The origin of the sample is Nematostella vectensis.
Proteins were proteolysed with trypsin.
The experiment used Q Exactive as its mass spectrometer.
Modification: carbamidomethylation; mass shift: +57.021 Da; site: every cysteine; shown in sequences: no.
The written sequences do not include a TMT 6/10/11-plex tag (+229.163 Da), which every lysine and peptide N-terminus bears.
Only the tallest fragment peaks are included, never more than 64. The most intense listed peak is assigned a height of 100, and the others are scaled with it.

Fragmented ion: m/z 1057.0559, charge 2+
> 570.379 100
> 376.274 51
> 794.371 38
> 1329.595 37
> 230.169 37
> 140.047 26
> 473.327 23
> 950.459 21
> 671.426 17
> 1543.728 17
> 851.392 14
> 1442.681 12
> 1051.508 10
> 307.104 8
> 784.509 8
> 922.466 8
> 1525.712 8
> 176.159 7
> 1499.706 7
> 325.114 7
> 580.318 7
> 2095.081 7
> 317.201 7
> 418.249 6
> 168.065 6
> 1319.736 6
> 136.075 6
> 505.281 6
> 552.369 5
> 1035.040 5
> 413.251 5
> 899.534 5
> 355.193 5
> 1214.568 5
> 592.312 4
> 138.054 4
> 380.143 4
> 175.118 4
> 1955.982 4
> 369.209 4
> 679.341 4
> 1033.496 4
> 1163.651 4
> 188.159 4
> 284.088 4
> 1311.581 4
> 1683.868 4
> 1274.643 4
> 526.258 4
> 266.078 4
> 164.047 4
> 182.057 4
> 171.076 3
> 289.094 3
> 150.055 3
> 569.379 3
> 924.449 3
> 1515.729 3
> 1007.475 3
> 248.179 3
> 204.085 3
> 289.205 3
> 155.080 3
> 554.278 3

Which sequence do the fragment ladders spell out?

The precursor sits at m/z 1057.0559 with charge 2+, so the neutral mass is 2112.097 Da.

y series, C-terminal end first, starting from the mass of water plus a proton (19.018):
y1 376.274: +357.256 = K(+229.16)
y2 473.327: +97.053 = P
y3 570.379: +97.052 = P
y4 671.426: +101.047 = T
y5 784.509: +113.083 = L/I
y6 899.534: +115.025 = D
y8 1163.651: +264.117 = possibly T + Y
y? 1319.736: +156.085 = possibly R, or G + V
Remaining mass between the last y ion and MH+: 793.37 = a gap, not read here

b ladder as read from the N-terminus, with a proton (1.007) as the base:
b1 317.201: +316.194 = S with the terminal +229.16
b2 418.249: +101.048 = T
b3 505.281: +87.032 = S
b4 592.312: +87.031 = S
b5 679.341: +87.029 = S
b6 794.371: +115.030 = D
b7 851.392: +57.021 = G
b8 950.459: +99.067 = V
b9 1051.508: +101.049 = T
b10 1214.568: +163.060 = Y
b11 1329.595: +115.027 = D
b12 1442.681: +113.086 = L/I
b13 1543.728: +101.047 = T
(MH+ - H2O) less the final b ion: 551.37 = a gap, not read here

With a calculated mass of 2112.099 Da, STSSSDGVTYDITPPK is the matched peptide. These steps cannot tell L from I.

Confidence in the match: confident
Annotated peaks:
376.274: y1
473.327: y2
570.379: y3
671.426: y4
784.509: y5
899.534: y6
1163.651: y8
1319.736: y10
317.201: b1
418.249: b2
505.281: b3
592.312: b4
679.341: b5
794.371: b6
851.392: b7
950.459: b8
1051.508: b9
1214.568: b10
1329.595: b11
1442.681: b12
1543.728: b13
552.369: y3-H2O
1033.496: b9-H2O
1311.581: b11-H2O
1525.712: b13-H2O
289.205: a1
922.466: a8
1515.729: a13
380.143: int TYD
136.075: imm(Y)
230.169: tag ion